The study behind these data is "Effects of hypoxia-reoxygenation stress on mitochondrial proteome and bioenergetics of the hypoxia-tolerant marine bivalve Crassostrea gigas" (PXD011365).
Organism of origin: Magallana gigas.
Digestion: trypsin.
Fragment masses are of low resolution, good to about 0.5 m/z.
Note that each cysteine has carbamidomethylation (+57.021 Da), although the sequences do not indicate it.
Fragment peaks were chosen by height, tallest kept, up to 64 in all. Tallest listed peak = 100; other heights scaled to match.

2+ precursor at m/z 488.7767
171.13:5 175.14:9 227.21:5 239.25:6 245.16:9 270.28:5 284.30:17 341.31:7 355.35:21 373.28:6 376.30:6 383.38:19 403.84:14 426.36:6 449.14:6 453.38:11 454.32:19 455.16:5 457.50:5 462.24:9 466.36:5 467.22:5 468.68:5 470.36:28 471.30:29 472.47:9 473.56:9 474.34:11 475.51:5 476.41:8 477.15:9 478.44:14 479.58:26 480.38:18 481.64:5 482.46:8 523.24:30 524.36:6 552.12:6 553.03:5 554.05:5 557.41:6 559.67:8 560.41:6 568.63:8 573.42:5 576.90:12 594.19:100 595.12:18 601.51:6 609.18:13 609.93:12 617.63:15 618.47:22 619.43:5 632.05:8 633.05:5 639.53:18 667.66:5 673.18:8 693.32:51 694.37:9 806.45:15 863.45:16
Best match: IGLVAFNDK (confident, 99%)
Modified residues: none
Molecular formula: C45H73N11O13
Explained intensity: 44%
Bonds covered: 6 of 8
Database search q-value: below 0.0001
Marked peaks: 171.13 is b2; 245.16 is y2-17; 284.30 is b3; 376.30 is y3; 383.38 is b4; 403.84 is y7^2; 454.32 is b5; 455.16 is b5 iso1; 523.24 is y4; 524.36 is y4 iso1; 573.42 is a6; 594.19 is y5; 595.12 is y5 iso1; 601.51 is b6; 693.32 is y6; 694.37 is y6 iso1; 806.45 is y7; 863.45 is y8